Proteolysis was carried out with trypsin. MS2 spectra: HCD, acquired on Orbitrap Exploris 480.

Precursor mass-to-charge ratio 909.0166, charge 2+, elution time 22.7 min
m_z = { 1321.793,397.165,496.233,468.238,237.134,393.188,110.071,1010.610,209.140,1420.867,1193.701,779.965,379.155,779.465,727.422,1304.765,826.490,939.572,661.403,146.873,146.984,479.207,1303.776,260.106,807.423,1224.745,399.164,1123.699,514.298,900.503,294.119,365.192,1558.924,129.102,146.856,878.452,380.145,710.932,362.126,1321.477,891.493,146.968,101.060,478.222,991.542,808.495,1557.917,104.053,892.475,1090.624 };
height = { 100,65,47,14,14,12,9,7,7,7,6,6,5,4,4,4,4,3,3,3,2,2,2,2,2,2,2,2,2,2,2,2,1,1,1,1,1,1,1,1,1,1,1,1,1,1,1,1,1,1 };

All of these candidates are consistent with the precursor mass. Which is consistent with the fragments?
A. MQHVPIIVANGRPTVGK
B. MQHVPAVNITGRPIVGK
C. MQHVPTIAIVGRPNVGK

C, MQHVPTIAIVGRPNVGK.

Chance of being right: 0.99
Assignments: 1321.793 -> y13 | 397.165 -> b3 | 496.233 -> b4 | 468.238 -> a4 | 237.134 -> internal HV | 110.071 -> Imm-H | 1010.610 -> y10 | 209.140 -> internal HV-CO | 1420.867 -> y14 | 779.965 -> y15(2+) iso1 | 379.155 -> b3-H2O | 779.465 -> y15(2+) | 727.422 -> y7 | 1304.765 -> y13-NH3 | 826.490 -> y8 | 939.572 -> y9 | 661.403 -> y13(2+) | 479.207 -> b4-NH3 | 1303.776 -> y13-H2O | 260.106 -> b2 | 807.423 -> b7 | 1224.745 -> y12 | 1123.699 -> y11 | 514.298 -> y5 | 900.503 -> precursor-NH3(2+) | 365.192 -> internal QHV | 1558.924 -> y15 iso1 | 129.102 -> y1-H2O | 878.452 -> b8 | 380.145 -> b3-NH3 | 710.932 -> y14(2+) | 478.222 -> b4-H2O | 991.542 -> b9 | 1557.917 -> y15 | 104.053 -> Imm-M